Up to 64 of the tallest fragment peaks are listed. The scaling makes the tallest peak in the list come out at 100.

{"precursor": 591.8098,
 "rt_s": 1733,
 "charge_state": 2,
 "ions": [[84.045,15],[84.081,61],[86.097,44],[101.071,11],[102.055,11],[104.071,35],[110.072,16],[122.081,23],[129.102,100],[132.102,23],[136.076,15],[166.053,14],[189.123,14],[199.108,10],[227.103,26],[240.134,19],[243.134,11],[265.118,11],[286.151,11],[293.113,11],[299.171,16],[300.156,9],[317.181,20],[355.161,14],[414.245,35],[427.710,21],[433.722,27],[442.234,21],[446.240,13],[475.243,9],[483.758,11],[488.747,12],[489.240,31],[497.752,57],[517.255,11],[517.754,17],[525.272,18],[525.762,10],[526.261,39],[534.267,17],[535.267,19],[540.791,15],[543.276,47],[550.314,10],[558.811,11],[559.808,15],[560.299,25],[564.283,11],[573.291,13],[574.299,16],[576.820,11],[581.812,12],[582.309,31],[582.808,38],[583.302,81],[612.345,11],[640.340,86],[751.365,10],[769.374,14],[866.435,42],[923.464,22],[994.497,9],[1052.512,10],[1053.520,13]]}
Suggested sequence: REKPEPEQGL 99%
Mods: none
Explained intensity: 52%
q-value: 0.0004
Protein match: Rho GTPase-activating protein 31 (ARHGAP31, Q2M1Z3)
Taxon: Homo sapiens
Precursor neutral mass: 1181.605 Da
Explained peaks: [(132.102, "y1"), (189.123, "y2"), (317.181, "y3"), (543.276, "y5"), (769.374, "y7"), (286.151, "b2"), (414.245, "b3"), (640.340, "b5"), (866.435, "b7"), (433.722, "b7(2+)"), (994.497, "b8"), (497.752, "b8(2+)"), (526.261, "b9(2+)"), (299.171, "y3-H2O"), (300.156, "y3-NH3"), (751.365, "y7-H2O"), (488.747, "b8-H2O(2+)"), (489.240, "b8-NH3(2+)"), (517.255, "b9-H2O(2+)"), (612.345, "a5"), (582.808, "prec-H2O(2+)"), (199.108, "internal PE-CO"), (227.103, "internal PE"), (355.161, "internal PEQ"), (84.045, "E-H2O immonium"), (84.081, "K-NH3 immonium"), (86.097, "L/I immonium"), (101.071, "Q immonium"), (102.055, "E immonium")]

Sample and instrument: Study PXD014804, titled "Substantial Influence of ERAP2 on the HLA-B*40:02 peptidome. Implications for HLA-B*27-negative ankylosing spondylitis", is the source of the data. Origin (species): Homo sapiens. Sample conditions: strain: HMy2.C1R transfected with HLA-B*40:02; material: B lymphoblastoid cells; extract: HLA class I-bound peptides (W6/32 immunoaffinity, acid elution). There was no protease digestion in this experiment. The measurements used Q Exactive as the mass spectrometer and HCD for fragmentation.